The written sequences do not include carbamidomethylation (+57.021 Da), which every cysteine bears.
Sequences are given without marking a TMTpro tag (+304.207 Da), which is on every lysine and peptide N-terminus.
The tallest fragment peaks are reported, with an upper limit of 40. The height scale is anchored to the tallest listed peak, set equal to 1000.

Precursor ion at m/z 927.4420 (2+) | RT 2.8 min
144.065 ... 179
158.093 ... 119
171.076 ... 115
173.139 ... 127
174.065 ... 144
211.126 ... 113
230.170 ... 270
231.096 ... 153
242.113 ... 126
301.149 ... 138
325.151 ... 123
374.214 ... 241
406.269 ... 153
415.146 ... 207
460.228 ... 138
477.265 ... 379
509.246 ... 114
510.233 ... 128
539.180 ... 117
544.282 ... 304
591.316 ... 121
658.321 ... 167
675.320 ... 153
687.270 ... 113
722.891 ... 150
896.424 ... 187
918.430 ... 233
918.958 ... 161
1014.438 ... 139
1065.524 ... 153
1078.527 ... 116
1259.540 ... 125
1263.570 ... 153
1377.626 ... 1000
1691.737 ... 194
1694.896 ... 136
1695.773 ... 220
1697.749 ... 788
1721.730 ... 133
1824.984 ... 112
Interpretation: GDGGPP(+15.99)GM(+15.99)TGFP(+15.99)GAAGR, unlikely or GDGGP(+15.99)P(+15.99)GMTGFP(+15.99)GAAGR, unlikely
Same sequence; the site is what is uncertain.
Annotation (best match): y1-17 at 158.09, int. P(+15.99)GA at 242.11, int. GGPP(+15.99) at 325.15, y4 at 374.21, b2 at 477.27, y6 at 544.28, b4 at 591.32, parent-18^2 at 918.43, y13 at 1263.57, y15 at 1377.63

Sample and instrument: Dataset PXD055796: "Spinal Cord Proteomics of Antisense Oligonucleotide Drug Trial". Sample origin: Homo sapiens. Digestion: trypsin. Instrument = Orbitrap Astral; fragmentation = HCD.